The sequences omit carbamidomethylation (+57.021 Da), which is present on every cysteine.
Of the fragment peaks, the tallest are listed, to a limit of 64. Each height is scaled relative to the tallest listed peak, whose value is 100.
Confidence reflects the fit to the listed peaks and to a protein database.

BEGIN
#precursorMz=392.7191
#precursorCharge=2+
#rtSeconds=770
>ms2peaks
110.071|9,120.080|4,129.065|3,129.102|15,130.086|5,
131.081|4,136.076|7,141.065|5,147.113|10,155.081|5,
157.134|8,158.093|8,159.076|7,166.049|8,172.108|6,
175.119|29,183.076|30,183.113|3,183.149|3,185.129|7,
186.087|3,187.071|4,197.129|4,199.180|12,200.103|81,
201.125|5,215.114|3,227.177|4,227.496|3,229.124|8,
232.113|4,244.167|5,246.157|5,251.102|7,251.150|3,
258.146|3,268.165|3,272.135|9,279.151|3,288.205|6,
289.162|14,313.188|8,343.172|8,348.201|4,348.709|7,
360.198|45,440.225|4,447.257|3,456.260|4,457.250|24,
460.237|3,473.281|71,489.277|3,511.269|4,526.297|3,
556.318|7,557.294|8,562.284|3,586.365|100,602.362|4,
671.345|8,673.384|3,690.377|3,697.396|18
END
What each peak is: y1 = 175.119 | y2 = 289.162 | y3 = 360.198 | y4 = 457.250 | y5 = 556.318 | y6 = 671.345 | y1-NH3 = 158.093 | y2-NH3 = 272.135 | y3-NH3 = 343.172 | y4-NH3 = 440.225 | a2 = 201.125 | int. VPA = 268.165
Candidates, best first:
  IDVPANR (90%)
Chemical formula: C33H57N11O11
Theoretical neutral mass: 783.4239 Da
Observed mass: 783.424 Da

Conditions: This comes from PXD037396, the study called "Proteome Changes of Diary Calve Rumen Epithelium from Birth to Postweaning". The sample analysed here came from Bos taurus. Sample conditions: strain: Holstein; material: rumen epithelium. Protease used: trypsin. MS/MS on Q Exactive HF, fragmentation by HCD.